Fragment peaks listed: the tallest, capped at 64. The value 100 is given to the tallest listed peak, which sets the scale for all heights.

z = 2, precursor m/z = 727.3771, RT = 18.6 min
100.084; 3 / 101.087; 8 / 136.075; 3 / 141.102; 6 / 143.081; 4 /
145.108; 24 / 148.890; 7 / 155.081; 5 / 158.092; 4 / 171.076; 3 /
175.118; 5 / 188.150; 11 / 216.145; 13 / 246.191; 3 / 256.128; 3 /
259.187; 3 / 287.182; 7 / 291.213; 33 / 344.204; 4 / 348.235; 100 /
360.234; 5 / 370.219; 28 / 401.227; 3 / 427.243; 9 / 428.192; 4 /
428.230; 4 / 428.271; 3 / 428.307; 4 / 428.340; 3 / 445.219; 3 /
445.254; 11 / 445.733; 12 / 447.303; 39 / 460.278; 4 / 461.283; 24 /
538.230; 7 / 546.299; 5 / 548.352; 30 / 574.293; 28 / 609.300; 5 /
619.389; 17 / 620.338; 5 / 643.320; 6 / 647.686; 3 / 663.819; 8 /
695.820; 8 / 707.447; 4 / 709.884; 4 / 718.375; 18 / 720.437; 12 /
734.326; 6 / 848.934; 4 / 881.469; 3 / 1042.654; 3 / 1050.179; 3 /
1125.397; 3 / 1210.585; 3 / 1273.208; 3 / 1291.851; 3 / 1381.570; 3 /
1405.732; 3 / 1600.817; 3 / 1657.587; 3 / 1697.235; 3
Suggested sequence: [+144.1021]-AATGEC[+57.0215]TATVGK[+144.1021]
ID confidence: near certain, 99%
Mods: an iTRAQ 4-plex tag on the N-terminus, carbamidomethylation on C6 and an iTRAQ 4-plex tag on K12
Explained intensity: 65%
Bond coverage: 10 of 11
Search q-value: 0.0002
Organism: Homo sapiens
Observed mass: 1452.740 Da
Assigned peaks:
mz,ion
145.11,cleaved tag
188.15,a1
216.15,b1
259.19,a2
287.18,b2
291.21,y1
348.24,y2
360.23,a3
370.22,b3-H2O
427.24,b4-H2O
445.25,b4
447.30,y3
546.30,a5
548.35,y4
574.29,b5
619.39,y5
718.38,parent-H2O^2
720.44,y6
734.33,b6

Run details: Sample source (organism): Homo sapiens. Sample details: material: brain vessel tissue; groups in itraq mix: control and three intracranial aneurysm subgroups (pooled). enzyme=trypsin. Fragmentation by HCD; spectra measured on LTQ Orbitrap.